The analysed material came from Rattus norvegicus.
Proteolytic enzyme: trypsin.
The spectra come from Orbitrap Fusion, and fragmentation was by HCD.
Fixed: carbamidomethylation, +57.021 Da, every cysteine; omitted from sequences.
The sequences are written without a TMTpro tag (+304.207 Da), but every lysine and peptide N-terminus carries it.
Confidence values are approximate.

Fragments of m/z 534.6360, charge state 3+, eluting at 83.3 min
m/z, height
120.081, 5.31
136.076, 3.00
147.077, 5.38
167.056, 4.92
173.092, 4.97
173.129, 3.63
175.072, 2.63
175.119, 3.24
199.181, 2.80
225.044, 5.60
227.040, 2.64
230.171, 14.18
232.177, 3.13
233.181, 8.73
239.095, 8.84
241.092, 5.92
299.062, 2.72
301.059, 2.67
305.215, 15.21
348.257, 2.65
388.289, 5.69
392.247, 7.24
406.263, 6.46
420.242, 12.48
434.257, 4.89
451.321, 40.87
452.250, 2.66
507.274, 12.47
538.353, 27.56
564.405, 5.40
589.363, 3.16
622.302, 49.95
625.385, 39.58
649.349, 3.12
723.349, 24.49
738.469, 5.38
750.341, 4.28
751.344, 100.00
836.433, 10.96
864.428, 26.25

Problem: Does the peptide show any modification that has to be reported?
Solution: None.

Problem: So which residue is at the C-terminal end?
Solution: Lysine, symbol K.

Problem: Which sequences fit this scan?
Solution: SDDELLSSK - 0.99

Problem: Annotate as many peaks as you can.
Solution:
147.077  internal SS-CO
175.072  internal SS
305.215  intact tag
392.247  b1+
451.321  y1+
507.274  b2+
538.353  y2+
622.302  b3+
625.385  y3+
723.349  a4+
738.469  y4+
751.344  b4+
836.433  a5+
864.428  b5+

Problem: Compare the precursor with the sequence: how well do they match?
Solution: The calculated value is m/z 534.6341, and the resulting error is +3.5 ppm.

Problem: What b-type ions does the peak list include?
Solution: b1, b2, b3, b4 and b5.